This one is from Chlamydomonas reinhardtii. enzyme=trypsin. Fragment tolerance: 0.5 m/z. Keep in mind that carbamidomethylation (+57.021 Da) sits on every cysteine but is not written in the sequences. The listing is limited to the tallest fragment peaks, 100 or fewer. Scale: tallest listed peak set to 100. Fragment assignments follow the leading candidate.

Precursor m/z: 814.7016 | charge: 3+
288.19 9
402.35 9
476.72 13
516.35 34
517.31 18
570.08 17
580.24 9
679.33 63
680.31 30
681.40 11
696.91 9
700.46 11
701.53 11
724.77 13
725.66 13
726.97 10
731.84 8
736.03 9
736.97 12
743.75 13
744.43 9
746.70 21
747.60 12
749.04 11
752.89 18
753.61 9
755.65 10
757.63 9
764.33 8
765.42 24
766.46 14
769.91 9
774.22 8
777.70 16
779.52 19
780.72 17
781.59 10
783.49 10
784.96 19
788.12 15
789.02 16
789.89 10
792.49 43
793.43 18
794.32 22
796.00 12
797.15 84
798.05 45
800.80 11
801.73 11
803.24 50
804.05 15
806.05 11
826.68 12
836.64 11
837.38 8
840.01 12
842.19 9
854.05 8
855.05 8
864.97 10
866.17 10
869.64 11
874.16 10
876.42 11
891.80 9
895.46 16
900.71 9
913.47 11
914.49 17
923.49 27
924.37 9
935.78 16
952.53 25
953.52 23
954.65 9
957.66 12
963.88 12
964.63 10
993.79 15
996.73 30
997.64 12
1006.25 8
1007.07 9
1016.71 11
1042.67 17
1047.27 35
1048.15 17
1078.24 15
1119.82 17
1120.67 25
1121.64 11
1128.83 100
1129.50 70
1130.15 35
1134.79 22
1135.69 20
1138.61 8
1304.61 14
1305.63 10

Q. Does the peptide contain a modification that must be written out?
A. No, none to report.

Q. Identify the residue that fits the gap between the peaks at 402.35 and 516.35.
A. The observed gap, 114.00, agrees with the residue mass of asparagine (N), 114.04.

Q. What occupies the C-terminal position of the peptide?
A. Arginine, i.e. R.

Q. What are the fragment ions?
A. {"288.19": "y2", "402.35": "y3", "516.35": "y4", "679.33": "y5", "792.49": "y6", "952.53": "y7", "1138.61": "y8", "765.42": "y11²⁺", "996.73": "y15²⁺", "1047.27": "y16²⁺", "1128.83": "y17²⁺", "913.47": "b8", "1304.61": "b11", "1078.24": "b17²⁺", "1134.79": "b18²⁺", "895.46": "b8-H2O", "680.31": "y5 M+1", "793.43": "y6 M+1", "1305.63": "b11 M+1"}

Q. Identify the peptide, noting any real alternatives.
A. SVYTFDTVEDFWCLYNNIR
Assignment confidence: 99%

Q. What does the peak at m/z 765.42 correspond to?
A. Assignment for m/z 765.42: y11²⁺, i.e. the last 11 residues (EDFWCLYNNIR), charge 2+.

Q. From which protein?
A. eIF-4F 25 kDa subunit (CHLRE_03g199900v5, A8IXR5), residues 49 to 67.